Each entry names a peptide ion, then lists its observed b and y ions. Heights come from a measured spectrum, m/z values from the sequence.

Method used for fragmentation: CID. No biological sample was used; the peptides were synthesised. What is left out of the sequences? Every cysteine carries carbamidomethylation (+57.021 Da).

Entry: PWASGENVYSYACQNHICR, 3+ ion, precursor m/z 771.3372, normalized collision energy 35
284.139 9 b2
335.150 2 y2
355.176 5 b3
442.208 2 b4
448.234 2 y3
494.216 1 y7++
529.735 2 y8++
585.293 3 y4
628.273 3 b6
654.782 4 y10++
699.336 2 y5
736.314 10 y11++
742.315 2 b7
785.848 2 y12++
827.394 2 y6
841.384 3 b8
842.870 7 y13++
907.391 4 y14++
932.889 2 b16++
935.902 19 y15++
979.418 39 y16++
987.425 6 y7
989.431 5 b17++
1014.936 100 y17++
1058.462 4 y8
1069.446 2 b18++
1107.976 22 y18++
1221.525 2 y9
1308.557 4 y10
1471.620 2 y11

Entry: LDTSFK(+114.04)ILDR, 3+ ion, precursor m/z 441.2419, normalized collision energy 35
175.119 7 y1
202.119 4 y3++
229.118 18 b2
258.661 7 y4++
290.146 27 y2
330.166 4 b3
379.730 30 y5++
403.230 100 y3
417.198 5 b4
453.264 11 y6++
460.248 10 b7++
496.780 7 y7++
516.314 57 y4
516.790 16 b8++
547.304 80 y8++
564.266 11 b5
574.303 2 b9++
604.817 47 y9++
758.452 1 y5
806.404 9 b6
919.488 4 b7

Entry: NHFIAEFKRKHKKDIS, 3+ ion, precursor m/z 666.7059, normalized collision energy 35
252.109 12 b2
364.208 2 y6++
399.178 7 b3
462.256 5 y4
506.307 5 y8++
512.262 3 b4
570.354 3 y9++
572.307 2 b9++
583.299 4 b5
590.351 3 y5
636.354 7 b10++
643.888 16 y10++
708.410 4 y11++
712.341 3 b6
727.410 5 y6
743.928 17 y12++
768.931 4 b12++
800.470 44 y13++
832.978 6 b13++
855.505 2 y7
859.410 1 b7
874.004 100 y14++
890.492 7 b14++
942.534 1 y15++